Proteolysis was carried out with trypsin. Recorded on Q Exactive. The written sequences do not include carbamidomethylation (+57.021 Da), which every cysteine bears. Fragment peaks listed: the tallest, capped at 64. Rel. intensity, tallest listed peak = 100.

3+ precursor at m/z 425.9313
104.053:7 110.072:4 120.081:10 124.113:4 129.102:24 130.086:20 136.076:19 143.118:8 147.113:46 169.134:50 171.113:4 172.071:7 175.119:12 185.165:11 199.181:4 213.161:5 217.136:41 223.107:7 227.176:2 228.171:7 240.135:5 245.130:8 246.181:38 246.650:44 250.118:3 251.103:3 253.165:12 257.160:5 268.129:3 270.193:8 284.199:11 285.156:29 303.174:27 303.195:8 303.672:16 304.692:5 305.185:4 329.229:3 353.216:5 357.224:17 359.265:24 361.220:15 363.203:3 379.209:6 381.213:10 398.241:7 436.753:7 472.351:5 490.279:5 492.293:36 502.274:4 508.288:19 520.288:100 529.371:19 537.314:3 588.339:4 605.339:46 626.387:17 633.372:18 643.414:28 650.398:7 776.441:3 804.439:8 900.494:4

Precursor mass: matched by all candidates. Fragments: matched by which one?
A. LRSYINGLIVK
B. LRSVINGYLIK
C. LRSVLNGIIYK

A, namely LRSYINGLIVK.

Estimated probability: 0.99
Peak assignments: 129.102 (y1-H2O+) | 130.086 (y1-NH3+) | 136.076 (Imm-Y) | 143.118 (internal GL-CO) | 147.113 (y1+) | 171.113 (internal GL) | 172.071 (internal NG) | 185.165 (internal IV-CO) | 199.181 (internal LI-CO) | 213.161 (internal IV) | 223.107 (internal SY-CO) | 227.176 (internal LI) | 228.171 (y2-H2O+) | 246.181 (y2+) | 251.103 (internal SY) | 253.165 (b2-NH3+) | 270.193 (b2+) | 284.199 (internal GLI) | 285.156 (internal ING) | 329.229 (a3+) | 357.224 (b3+) | 359.265 (y3+) | 398.241 (internal INGL) | 472.351 (y4+) | 492.293 (a4+) | 502.274 (b4-H2O+) | 520.288 (b4+) | 529.371 (y5+) | 626.387 (y6-NH3+) | 633.372 (b5+) | 643.414 (y6+) | 776.441 (a7+) | 804.439 (b7+) | 900.494 (b8-NH3+)